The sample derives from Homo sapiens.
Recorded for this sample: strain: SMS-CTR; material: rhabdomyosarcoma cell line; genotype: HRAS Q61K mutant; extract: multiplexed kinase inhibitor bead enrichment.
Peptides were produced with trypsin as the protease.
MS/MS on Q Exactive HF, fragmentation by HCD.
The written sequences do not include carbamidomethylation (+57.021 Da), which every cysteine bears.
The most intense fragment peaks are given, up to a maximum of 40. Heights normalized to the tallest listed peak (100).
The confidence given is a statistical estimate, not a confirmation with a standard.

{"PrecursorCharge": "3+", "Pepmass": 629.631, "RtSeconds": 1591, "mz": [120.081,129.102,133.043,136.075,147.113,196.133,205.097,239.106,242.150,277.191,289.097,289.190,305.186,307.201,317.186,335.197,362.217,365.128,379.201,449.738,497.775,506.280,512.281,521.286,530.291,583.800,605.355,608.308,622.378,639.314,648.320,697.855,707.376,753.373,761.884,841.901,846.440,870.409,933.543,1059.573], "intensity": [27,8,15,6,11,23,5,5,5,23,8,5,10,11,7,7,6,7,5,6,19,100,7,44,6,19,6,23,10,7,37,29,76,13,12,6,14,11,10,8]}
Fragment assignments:
ion	m/z
F immonium	120.081
C(cam) immonium	133.043
b2	205.097
y6++	362.217
b3	365.128
y9++	497.775
y11++	583.800
y5-NH3	605.355
y5	622.378
y12-H2O++	639.314
y12++	648.320
y13++	697.855
y14-NH3++	753.373
y14++	761.884
y15++	841.901
y16++	870.409
Proposed peptide: FGCQVEGDAAETPPRPR (secure, 99%)
Elemental formula: C79H123N25O27S
Explained intensity: 35%
From protein: Dual specificity mitogen-activated protein kinase kinase 1 (MAP2K1, Q02750)
Location: 275-291
Organism: Homo sapiens